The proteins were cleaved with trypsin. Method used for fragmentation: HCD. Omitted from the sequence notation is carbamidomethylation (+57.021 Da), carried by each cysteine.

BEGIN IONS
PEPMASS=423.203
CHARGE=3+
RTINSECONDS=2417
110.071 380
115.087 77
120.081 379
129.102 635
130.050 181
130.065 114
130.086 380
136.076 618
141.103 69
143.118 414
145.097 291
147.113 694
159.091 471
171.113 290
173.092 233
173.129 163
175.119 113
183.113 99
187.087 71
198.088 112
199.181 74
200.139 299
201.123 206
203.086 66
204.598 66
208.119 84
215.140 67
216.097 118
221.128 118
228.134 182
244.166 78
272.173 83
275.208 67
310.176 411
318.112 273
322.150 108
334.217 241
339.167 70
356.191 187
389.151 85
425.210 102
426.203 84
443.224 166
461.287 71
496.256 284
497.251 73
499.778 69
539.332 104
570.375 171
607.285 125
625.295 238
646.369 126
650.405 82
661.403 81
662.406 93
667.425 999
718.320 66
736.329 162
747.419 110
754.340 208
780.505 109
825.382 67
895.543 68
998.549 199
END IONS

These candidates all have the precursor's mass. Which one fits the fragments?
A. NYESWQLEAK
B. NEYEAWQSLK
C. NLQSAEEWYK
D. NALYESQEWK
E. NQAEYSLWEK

C, sequence NLQSAEEWYK. How many b and y ions does each candidate match? 1 for A, 1 for B, 9 for C, 2 for D and 1 for E.

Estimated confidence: very strong
Marked peaks:
ion	m/z
y1	147.113
y2	310.176
y3	496.256
y4	625.295
y5	754.340
y6	825.382
b2	228.134
b3	356.191
b4	443.224
y1-H2O	129.102
y1-NH3	130.086
y4-H2O	607.285
y5-H2O	736.329
b3-NH3	339.167
b4-H2O	425.210
b4-NH3	426.203
a2	200.139
imm Y	136.076
imm W	159.091